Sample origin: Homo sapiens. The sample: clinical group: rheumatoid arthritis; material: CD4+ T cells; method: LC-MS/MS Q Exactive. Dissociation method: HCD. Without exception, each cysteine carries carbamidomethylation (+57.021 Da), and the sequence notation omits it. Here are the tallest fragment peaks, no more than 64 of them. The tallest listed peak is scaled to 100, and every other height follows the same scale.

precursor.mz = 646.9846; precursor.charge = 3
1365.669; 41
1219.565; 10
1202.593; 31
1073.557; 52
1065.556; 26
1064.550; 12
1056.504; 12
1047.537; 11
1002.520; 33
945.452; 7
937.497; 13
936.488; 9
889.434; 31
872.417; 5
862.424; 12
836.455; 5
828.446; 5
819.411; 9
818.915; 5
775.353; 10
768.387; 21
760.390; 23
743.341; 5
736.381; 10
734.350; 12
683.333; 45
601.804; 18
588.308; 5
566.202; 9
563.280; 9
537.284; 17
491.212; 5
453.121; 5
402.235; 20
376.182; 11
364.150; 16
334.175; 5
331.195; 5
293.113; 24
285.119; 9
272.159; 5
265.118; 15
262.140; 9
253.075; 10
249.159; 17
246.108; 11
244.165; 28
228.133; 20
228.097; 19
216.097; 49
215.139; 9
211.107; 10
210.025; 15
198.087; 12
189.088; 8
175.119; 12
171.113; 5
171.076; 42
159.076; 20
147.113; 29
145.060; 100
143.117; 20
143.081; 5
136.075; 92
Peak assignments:
ion	m/z
Imm-Y	136.075
int. GI-CO	143.117
b2	145.060
y1	147.113
int. AS	159.076
int. ST-H2O	171.076
int. GI	171.113
int. ST	189.088
b3-H2O	198.087
b3	216.097
y4++	246.108
y2	262.140
int. YE-CO	265.118
int. TGI	272.159
b4-H2O	285.119
int. YE	293.113
int. GIY	334.175
int. YEA	364.150
y3	376.182
y4	491.212
y9++	537.284
y10++	601.804
y11++	683.333
y6	760.390
y13++	768.387
y14++	818.915
y14++ M+1	819.411
y15++	862.424
y7-NH3	872.417
y7	889.434
y8	1002.520
y9	1073.557
y10	1202.593
y11	1365.669
Interpretation: SGASTGIYEALELRDNDK (secure, 99%)
PTMs: none
Monoisotopic mass: 1937.9330 Da
Mass error: -0.6 ppm
Matched intensity: 71%
Backbone bonds with an ion: 14 of 17
Source protein: Alpha-enolase (ENO1, P06733)
Location: 37-54
Protein's organism: Homo sapiens
Residues whose order the peaks leave open: S1-G2, G6-I7, L13-R14